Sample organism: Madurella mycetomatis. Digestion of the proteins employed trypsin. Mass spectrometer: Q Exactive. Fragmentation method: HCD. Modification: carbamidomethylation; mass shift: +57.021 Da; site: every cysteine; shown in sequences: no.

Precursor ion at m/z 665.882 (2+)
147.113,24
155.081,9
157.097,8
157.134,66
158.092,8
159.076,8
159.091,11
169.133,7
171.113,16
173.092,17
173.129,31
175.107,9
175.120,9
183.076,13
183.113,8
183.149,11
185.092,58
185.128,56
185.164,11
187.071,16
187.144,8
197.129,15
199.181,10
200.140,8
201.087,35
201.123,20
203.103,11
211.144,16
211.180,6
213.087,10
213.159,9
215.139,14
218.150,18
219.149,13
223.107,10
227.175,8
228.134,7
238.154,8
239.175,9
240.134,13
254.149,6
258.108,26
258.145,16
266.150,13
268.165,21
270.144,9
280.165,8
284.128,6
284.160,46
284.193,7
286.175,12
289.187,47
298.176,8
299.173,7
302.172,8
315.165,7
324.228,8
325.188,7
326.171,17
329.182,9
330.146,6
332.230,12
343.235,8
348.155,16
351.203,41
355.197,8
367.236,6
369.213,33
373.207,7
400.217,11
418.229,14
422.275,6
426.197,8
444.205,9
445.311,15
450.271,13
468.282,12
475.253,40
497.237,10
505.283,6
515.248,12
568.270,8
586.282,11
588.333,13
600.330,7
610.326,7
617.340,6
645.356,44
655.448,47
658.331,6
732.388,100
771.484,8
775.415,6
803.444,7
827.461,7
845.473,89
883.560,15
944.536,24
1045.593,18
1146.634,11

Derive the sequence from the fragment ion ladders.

For the precursor at m/z 665.882 in charge state 2+, the neutral mass is 1329.749 Da.

y ions read from the C-terminal end; the starting point is water plus a proton (19.018):
y1 147.113: +128.095 = K
y2 218.150: +71.037 = A
y3 289.187: +71.037 = A
y4 418.229: +129.042 = E
y5 475.253: +57.024 = G
y6 588.333: +113.080 = L/I
y7 645.356: +57.023 = G
y8 732.388: +87.032 = S
y9 845.473: +113.085 = L/I
y10 944.536: +99.063 = V
y11 1045.593: +101.057 = T
y12 1146.634: +101.041 = T
The last y ion falls 184.12 short of MH+, which corresponds to possibly A + L/I (order not shown)

From the N-terminus, the b series, with one proton (1.007) as its origin:
b2 185.128: +184.121 = possibly A + L/I (order not shown)
b3 286.175: +101.047 = T

So far the sequence reads <gap 184.121>TTVLSGLGEAAK, with masses in place of the unread parts. Each L may be isoleucine.

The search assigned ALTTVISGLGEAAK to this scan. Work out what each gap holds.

AL accounts for the 184.121 gap (calc. 184.121).
Total: 1329.750 Da calculated, 1329.749 Da from the precursor.

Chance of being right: 0.99
Fragment ions: 732.39: y8; 845.47: y9; 157.13: a2; 185.09: internal TT-H2O; 185.13: b2; 289.19: y3; 284.16: internal TTV-H2O; 645.36: y7; 475.25: y5; 201.09: internal EA; 369.21: b4-H2O; 258.11: internal GEA; 944.54: y10; 147.11: y1; 268.17: b3-H2O; 201.12: y2-NH3; 1045.59: y11; 218.15: y2; 173.09: internal EA-CO; 171.11: internal GL; 187.07: internal GE; 258.15: internal ISG; 197.13: internal LT-H2O; 215.14: internal LT; 418.23: y4; 240.13: internal ISG-H2O; 183.08: internal EA-H2O; 588.33: y6; 286.18: b3; 468.28: b5-H2O; 185.16: internal VI-CO; 1146.63: y12; 203.10: internal TT; 400.22: y4-H2O; 213.16: internal VI; 175.11: internal TT-CO; 200.14: y2-H2O; 187.14: internal LT-CO; 159.08: internal GE-CO; 302.17: internal TTV; 827.46: y9-H2O; 228.13: internal GLG; 315.17: internal SGLG